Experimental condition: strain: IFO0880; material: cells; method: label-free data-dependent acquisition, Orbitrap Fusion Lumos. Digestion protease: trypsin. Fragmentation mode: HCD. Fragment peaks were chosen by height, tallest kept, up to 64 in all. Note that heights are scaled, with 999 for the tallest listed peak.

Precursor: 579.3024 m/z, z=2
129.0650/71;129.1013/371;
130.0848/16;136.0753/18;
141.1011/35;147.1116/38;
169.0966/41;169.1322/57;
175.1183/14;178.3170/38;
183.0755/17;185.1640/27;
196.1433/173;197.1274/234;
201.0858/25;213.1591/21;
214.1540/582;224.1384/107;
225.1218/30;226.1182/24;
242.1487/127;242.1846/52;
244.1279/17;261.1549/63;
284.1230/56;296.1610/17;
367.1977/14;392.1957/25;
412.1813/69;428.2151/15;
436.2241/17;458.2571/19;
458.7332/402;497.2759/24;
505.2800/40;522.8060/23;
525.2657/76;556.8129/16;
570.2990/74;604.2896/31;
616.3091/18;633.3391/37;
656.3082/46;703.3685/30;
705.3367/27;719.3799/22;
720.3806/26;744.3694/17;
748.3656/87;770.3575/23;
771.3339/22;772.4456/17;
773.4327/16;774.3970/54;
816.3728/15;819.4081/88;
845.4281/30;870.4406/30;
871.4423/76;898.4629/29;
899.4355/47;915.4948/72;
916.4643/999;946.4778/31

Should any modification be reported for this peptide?
No, nothing to report.

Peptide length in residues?
10 amino acid residues.

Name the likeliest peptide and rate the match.
QIPADQLMNK (99%)

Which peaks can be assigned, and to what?
y1-18 129.1013; y1-17 130.0848; int PA-28 141.1011; y1 147.1116; int PA 169.0966; a2 214.1540; b2-18 224.1384; b2-17 225.1218; b2 242.1487; y2-17 244.1279; y2 261.1549; int PAD 284.1230; y3 392.1957; int PADQ 412.1813; int ADQL 428.2151; y8^2 458.7332; y4 505.2800; b5 525.2657; precursor-18^2 570.2990; y5-17 616.3091; y5 633.3391; int PADQLM 656.3082; y6 748.3656; y7 819.4081; y8-17 899.4355; y8 916.4643

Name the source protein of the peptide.
Transport protein Avl9-domain containing protein (FGENESH: predicted gene_6.254, A0A0K3CJU6, Rhodotorula toruloides), residues 236 to 245.

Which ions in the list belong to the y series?
y1, y2, y3, y4, y5, y6, y7 and y8.

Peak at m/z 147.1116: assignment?
m/z 147.1116 is identified as y1, representing the last residue (K), charge 1+.